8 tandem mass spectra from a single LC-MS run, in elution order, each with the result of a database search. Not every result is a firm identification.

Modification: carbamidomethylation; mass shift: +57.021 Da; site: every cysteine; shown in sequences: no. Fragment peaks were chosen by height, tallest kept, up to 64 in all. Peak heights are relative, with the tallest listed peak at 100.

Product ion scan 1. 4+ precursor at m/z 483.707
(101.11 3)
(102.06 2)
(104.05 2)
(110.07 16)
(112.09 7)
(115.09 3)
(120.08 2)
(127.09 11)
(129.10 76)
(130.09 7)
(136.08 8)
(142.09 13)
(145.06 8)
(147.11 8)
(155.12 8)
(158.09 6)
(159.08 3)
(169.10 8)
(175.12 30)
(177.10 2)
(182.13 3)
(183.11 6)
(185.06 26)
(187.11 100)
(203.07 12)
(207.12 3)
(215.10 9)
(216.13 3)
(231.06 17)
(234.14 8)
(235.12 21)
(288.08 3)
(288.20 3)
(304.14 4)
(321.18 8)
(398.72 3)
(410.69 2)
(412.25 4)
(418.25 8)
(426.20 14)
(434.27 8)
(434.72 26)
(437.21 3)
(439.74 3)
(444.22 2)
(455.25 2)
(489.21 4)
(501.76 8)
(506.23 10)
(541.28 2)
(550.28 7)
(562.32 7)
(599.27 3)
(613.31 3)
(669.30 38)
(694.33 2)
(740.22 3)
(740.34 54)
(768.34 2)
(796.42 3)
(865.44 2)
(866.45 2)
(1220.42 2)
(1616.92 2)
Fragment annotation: 147.11 (y1); 234.14 (y2); 321.18 (y3); 434.27 (y4); 562.32 (y5); 796.42 (y7); 398.72 (y7++); 599.27 (y10++); 215.10 (b2); 129.10 (y1-H2O); 130.09 (y1-NH3); 216.13 (y2-H2O); 865.44 (y8-H3PO4); 501.76 (y9-H3PO4++); 550.28 (y10-H3PO4++); 694.33 (y14-H3PO4++); 187.11 (a2); 288.08 (DDG internal); 101.11 (K immonium); 110.07 (H immonium)
Peptide call: DVDDGSGSPHS[Phospho]PHQLSSK selected as M+2 - 99%
Matched intensity: 42%; Cleavages seen: 8 of 17; Stretches of unproven order: D1-V2, D3-S8, P9-S11, P12-H13

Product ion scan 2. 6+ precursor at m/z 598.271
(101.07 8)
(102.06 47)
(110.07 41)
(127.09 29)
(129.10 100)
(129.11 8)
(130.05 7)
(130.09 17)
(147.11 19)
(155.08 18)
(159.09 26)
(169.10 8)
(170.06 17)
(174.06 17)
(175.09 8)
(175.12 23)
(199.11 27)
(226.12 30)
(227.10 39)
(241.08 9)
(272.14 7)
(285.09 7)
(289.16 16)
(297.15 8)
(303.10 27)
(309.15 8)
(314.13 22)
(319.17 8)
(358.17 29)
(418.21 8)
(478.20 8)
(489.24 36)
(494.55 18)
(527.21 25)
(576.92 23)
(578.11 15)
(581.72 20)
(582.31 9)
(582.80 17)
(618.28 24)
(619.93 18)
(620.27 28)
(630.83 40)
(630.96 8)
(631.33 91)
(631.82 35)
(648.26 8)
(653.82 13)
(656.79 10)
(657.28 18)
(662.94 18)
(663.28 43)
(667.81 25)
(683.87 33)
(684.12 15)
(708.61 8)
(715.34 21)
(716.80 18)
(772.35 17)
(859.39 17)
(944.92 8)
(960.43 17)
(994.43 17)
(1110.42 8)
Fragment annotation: 175.12 (y1); 289.16 (y2); 418.21 (y3); 489.24 (y4); 618.28 (y5); 715.34 (y6); 358.17 (y6++); 772.35 (y7); 859.39 (y8); 960.43 (y9); 648.26 (b11++); 716.80 (b12++); 478.20 (b12+++); 576.92 (b15+++); 619.93 (b16+++); 662.94 (b17+++); 272.14 (y2-NH3); 620.27 (b5-H2O); 667.81 (b12-H3PO4++); 944.92 (b17-H3PO4++); 297.15 (PAQ internal); 314.13 (PES internal); 101.07 (Q immonium); 102.06 (E immonium); 110.07 (H immonium); 663.28 (b17+++ M+1)
Peptide call: ARRS[Phospho]SEEVDGQHPAQEEVPESPQTSGPEAENR selected as M+1 - 45%; alternatively ARRSS[Phospho]EEVDGQHPAQEEVPESPQTSGPEAENR selected as M+1 - 45%

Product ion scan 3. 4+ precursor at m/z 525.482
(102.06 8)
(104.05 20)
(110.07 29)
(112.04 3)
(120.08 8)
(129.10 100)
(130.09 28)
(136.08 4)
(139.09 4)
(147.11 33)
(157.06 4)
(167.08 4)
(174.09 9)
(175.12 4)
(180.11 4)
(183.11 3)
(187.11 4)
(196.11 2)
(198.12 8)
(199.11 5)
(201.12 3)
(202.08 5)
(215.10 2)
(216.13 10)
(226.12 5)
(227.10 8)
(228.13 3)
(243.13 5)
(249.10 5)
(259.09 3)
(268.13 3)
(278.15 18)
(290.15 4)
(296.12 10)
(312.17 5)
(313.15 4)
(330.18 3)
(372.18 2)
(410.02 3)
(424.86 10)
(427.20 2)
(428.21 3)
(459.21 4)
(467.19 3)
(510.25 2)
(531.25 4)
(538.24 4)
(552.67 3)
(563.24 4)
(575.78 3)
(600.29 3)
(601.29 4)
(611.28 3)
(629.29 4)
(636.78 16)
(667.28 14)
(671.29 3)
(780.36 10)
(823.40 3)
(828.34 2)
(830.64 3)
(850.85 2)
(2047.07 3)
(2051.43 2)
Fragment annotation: 147.11 (y1); 278.15 (y2); 538.24 (y4); 667.28 (y5); 780.36 (y6); 459.21 (y7++); 636.78 (y10++); 424.86 (y10+++); 202.08 (b2); 330.18 (b3); 531.25 (b5); 129.10 (y1-H2O); 130.09 (y1-NH3); 671.29 (y11-H3PO4++); 312.17 (b3-H2O); 313.15 (b3-NH3); 427.20 (b4-NH3); 174.09 (a2); 198.12 (SK-H2O internal); 199.11 (PE-CO internal); 216.13 (SK internal); 227.10 (PE internal); 243.13 (LE internal); 259.09 (EE internal); 372.18 (LEE internal); 102.06 (E immonium); 104.05 (M immonium); 110.07 (H immonium)
Peptide call: NSKNSKS[Phospho]PEEHLEEMMK selected as M+1 - 98%
Matched intensity: 74%; Cleavages seen: 10 of 16; Stretches of unproven order: N1-S2, N4-S5, K6-S7, P8-E10, E14-M15

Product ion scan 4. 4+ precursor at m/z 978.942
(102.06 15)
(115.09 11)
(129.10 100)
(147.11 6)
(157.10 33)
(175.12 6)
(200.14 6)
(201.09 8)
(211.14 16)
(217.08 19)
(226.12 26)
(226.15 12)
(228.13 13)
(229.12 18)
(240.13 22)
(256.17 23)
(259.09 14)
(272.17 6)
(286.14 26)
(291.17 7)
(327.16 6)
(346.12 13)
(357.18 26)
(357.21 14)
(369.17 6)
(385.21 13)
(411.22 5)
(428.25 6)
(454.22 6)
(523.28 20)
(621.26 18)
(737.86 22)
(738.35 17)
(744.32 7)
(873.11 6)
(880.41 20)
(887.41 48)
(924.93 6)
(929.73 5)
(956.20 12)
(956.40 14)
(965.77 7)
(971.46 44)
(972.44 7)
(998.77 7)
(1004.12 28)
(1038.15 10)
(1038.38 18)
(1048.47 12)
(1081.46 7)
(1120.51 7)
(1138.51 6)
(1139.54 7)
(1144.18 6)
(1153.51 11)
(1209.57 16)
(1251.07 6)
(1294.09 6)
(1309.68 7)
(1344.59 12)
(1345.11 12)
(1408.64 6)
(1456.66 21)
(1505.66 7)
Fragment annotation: 147.11 (y1); 887.41 (y15++); 1505.66 (y27++); 1004.12 (y27+++); 157.10 (b2); 256.17 (b3); 385.21 (b4); 129.10 (a2); 357.21 (a4); 286.14 (GVE internal); 327.16 (TPQ internal); 346.12 (SEE internal); 357.18 (GVEA internal); 102.06 (E immonium)
Peptide call: VGVEASEETPQTSSSSARPGT[Phospho]PSDHQSQEASQFERK selected as M+1 - 15%; alternatively VGVEASEETPQTS[Phospho]SSSARPGTPSDHQSQEASQFERK selected as M+1 - 10%; alternatively VGVEASEET[Phospho]PQTSSSSARPGTPSDHQSQEASQFERK selected as M+1 - 10%; alternatively VGVEASEETPQTSS[Phospho]SSARPGTPSDHQSQEASQFERK selected as M+1 - 5%

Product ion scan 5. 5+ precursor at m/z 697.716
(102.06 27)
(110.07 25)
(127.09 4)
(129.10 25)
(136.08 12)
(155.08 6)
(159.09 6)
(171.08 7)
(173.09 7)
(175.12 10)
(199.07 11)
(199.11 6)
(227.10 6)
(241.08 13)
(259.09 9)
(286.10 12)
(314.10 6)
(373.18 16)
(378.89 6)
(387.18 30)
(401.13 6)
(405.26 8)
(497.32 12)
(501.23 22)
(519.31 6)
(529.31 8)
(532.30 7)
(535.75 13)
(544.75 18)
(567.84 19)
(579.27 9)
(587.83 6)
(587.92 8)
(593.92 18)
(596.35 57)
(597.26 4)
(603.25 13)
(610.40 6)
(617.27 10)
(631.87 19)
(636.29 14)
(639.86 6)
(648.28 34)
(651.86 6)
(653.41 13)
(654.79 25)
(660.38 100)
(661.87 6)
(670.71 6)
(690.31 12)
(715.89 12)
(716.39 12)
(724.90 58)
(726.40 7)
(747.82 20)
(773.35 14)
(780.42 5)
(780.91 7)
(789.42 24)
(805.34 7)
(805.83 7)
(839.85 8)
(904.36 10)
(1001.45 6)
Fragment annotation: 653.41 (y6); 405.26 (y7++); 519.31 (y9++); 567.84 (y10++); 378.89 (y10+++); 596.35 (y11++); 631.87 (y12++); 660.38 (y13++); 724.90 (y14++); 789.42 (y15++); 173.09 (b3++); 579.27 (b5); 636.29 (b6); 773.35 (b7); 387.18 (b7++); 1001.45 (b9); 501.23 (b9++); 544.75 (b10++); 654.79 (b12++); 690.31 (b13++); 747.82 (b14++); 805.34 (b15++); 129.10 (y1-H2O); 587.83 (y11-NH3++); 651.86 (y13-NH3++); 715.89 (y14-H2O++); 716.39 (y14-NH3++); 780.42 (y15-H2O++); 780.91 (y15-NH3++); 535.75 (b10-H2O++); 617.27 (b11-H2O++); 839.85 (b16-H3PO4++); 904.36 (b17-H3PO4++); 127.09 (GP-CO internal); 155.08 (GP internal); 241.08 (EE-H2O internal); 259.09 (EE internal); 102.06 (E immonium); 110.07 (H immonium); 136.08 (Y immonium); 805.83 (b15++ M+1)
Peptide call: RGMAYGHIDSYGADDS[Phospho]EEEGAGPVERPPVRGK selected as M+2 - 98%
Matched intensity: 76%; Cleavages seen: 19 of 31; Stretches of unproven order: R1-M3, A4-Y5, I8-D9, Y11-G12, S16-E17, V24-E25, P27-K32

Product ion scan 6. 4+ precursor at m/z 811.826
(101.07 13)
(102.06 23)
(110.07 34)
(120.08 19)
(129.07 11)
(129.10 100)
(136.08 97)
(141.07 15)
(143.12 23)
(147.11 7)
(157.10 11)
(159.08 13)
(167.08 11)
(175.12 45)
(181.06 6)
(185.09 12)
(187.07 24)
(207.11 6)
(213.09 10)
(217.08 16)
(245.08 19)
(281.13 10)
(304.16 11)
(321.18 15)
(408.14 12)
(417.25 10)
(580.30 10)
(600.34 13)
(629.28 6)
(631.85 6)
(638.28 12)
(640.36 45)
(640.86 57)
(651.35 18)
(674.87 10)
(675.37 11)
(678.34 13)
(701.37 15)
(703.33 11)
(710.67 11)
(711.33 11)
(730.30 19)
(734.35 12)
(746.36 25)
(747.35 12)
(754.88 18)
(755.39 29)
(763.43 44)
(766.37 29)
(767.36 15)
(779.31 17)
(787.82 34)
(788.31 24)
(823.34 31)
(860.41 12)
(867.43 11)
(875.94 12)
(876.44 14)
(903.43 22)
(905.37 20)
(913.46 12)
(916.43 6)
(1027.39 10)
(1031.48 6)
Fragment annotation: 175.12 (y1); 304.16 (y2); 417.25 (y3); 651.35 (y5); 766.37 (y6); 903.43 (y7); 1031.48 (y8); 638.28 (y10++); 746.36 (b7); 629.28 (y10-H2O++); 730.30 (y12-H3PO4++); 787.82 (y13-H3PO4++); 823.34 (y14-H3PO4++); 143.12 (a2); 408.14 (YDE internal); 101.07 (Q immonium); 102.06 (E immonium); 110.07 (H immonium); 136.08 (Y immonium)
Peptide call: GLKEGM[Oxidation]NPSYDEYADS[Phospho]DEDQHDAYLER selected as M+1 - 99%
Matched intensity: 37%; Cleavages seen: 9 of 26; Stretches of unproven order: G1-N7, P8-D17, E18-D19, A23-Y24

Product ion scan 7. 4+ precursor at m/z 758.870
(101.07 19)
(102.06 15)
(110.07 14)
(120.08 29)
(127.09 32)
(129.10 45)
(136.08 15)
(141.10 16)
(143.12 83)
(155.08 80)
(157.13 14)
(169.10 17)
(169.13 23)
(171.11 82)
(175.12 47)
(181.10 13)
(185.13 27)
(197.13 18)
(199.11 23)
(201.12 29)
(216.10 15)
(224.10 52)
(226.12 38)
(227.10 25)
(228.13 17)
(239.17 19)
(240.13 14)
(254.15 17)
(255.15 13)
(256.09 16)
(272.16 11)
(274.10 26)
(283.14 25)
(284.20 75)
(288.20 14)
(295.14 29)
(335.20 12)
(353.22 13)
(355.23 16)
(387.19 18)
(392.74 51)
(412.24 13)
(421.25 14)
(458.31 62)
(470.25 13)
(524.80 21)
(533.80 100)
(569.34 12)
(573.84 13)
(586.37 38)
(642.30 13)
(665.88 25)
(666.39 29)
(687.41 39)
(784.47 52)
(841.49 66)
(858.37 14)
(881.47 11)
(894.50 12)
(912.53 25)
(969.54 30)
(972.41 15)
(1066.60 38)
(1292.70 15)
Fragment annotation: 175.12 (y1); 288.20 (y2); 458.31 (y4); 586.37 (y5); 687.41 (y6); 784.47 (y7); 392.74 (y7++); 841.49 (y8); 421.25 (y8++); 912.53 (y9); 969.54 (y10); 1066.60 (y11); 533.80 (y11++); 1292.70 (y13); 171.11 (b2); 284.20 (b3); 355.23 (b4); 569.34 (y5-NH3); 335.20 (y6-H2O++); 412.24 (y8-H2O++); 524.80 (y11-H2O++); 881.47 (y17-H3PO4++); 143.12 (a2); 127.09 (PG-CO internal); 155.08 (PG internal); 157.13 (LA-CO internal); 181.10 (PT-H2O internal); 185.13 (LA internal); 199.11 (PT internal); 216.10 (NT internal); 226.12 (PGA internal); 227.10 (PE internal); 228.13 (LN internal); 254.15 (LAS-H2O internal); 256.09 (ASD-H2O internal); 272.16 (LAS internal); 274.10 (ASD internal); 283.14 (PGAG internal); 387.19 (LASD internal); 101.07 (Q immonium); 102.06 (E immonium)
Peptide call: GLLASDLNTDGDMRVT[Phospho]PEPGAGPTQGLLR selected as M+1 - 70%; alternatively GLLASDLNT[Phospho]DGDMRVTPEPGAGPTQGLLR selected as M+1 - 10%; alternatively GLLASDLN[Deamidated]TDGDMRVT[Phospho]PEPGAGPTQGLLR - 10%; alternatively GLLAS[Phospho]DLNTDGDMRVTPEPGAGPTQGLLR selected as M+1 - 5%

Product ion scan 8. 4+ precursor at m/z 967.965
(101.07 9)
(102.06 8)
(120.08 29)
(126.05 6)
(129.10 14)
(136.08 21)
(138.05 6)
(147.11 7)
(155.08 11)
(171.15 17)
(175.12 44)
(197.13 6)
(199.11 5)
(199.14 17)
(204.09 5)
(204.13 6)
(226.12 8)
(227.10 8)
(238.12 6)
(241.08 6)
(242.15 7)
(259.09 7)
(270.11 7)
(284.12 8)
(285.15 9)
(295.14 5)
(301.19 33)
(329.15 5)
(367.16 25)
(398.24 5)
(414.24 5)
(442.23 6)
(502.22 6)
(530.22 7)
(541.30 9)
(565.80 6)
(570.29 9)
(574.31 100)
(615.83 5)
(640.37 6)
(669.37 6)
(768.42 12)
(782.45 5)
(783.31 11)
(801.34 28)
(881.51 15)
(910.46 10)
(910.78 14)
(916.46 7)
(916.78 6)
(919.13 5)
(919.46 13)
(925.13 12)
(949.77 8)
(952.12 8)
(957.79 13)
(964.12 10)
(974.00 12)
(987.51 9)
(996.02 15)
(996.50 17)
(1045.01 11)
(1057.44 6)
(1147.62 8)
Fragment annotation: 175.12 (y1); 1147.62 (y10); 574.31 (y10++); 996.50 (y18++); 1045.01 (y19++); 199.14 (b2); 541.30 (b6); 640.37 (b7); 768.42 (b8); 881.51 (b9); 565.80 (y10-NH3++); 615.83 (y11-H3PO4++); 996.02 (y19-H3PO4++); 171.15 (a2); 155.08 (PG internal); 242.15 (QL internal); 270.11 (PGD internal); 285.15 (GVQ internal); 329.15 (GDGV internal); 367.16 (PPGD internal); 398.24 (GVQL internal); 530.22 (PPGDY internal); 101.07 (Q immonium); 120.08 (F immonium); 136.08 (Y immonium)
Peptide call: VVLGDGVQLPPGDYSTT[Phospho]PGGTLFSTT[Phospho]PGGTRIIYDR selected as M+1 - 35%; alternatively VVLGDGVQLPPGDYS[Phospho]TTPGGTLFSTT[Phospho]PGGTRIIYDR selected as M+1 - 20%; alternatively VVLGDGVQLPPGDY[Phospho]STTPGGTLFSTT[Phospho]PGGTRIIYDR selected as M+1 - 10%; alternatively VVLGDGVQLPPGDYST[Phospho]TPGGTLFSTT[Phospho]PGGTRIIYDR selected as M+1 - 5%

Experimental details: Species: Homo sapiens. Cells lysed in guanidine HCl, trypsin digested, desalted on C18, phosphopeptides enriched by Fe3+-IMAC; nanoLC 3.5 h gradient on C18, Q Exactive Plus, data-dependent HCD, label-free. Sample details: health: multiple myeloma; strain: AMO-1; extract: phosphopeptide enrichment (Fe3+-IMAC). Proteins were subjected to digestion with trypsin. Instrument and fragmentation method: Q Exactive Plus, HCD.